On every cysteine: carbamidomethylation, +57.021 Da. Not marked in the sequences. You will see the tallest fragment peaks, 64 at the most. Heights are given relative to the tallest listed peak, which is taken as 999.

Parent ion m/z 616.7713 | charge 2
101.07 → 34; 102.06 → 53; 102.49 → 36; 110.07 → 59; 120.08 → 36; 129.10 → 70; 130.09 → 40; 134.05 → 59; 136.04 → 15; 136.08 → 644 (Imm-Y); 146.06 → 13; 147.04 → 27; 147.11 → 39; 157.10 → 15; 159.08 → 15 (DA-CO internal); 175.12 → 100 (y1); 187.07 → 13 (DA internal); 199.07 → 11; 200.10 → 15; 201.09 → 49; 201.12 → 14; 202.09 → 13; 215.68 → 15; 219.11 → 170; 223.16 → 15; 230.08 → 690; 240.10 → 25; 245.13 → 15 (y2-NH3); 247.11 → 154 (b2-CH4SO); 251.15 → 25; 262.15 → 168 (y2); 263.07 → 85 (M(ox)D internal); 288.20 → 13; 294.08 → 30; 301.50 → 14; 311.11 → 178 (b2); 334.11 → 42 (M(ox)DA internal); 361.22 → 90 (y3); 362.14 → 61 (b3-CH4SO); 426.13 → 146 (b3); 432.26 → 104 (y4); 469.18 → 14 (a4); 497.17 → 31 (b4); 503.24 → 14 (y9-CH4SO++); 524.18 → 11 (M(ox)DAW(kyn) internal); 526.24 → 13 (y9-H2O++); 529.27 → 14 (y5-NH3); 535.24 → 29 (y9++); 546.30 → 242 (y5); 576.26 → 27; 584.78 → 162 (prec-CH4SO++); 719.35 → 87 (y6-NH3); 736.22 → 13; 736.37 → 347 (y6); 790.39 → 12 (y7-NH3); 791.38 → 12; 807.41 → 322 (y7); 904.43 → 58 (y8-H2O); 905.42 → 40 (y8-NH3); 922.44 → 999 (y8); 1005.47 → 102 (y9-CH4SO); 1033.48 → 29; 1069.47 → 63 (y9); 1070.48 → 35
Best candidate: YM(ox)DAW(kyn)NAVSR
P(correct): 90%
PTMs: oxidation on M2 and oxidation to kynurenine on W5; Elemental formula: C52H77N15O18S; Theoretical neutral mass: 1231.5292 Da; Error: -0.9 ppm; Backbone bonds with an ion: 9 of 9; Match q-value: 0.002

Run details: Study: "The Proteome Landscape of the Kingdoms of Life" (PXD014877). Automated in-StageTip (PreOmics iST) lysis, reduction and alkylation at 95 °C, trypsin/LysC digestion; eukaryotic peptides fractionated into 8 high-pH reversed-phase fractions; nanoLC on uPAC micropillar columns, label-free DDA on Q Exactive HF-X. Conditions of this sample: organism: Gallus gallus; fraction: high-pH fraction 7. The proteins were cleaved with trypsin. Fragmentation method: HCD.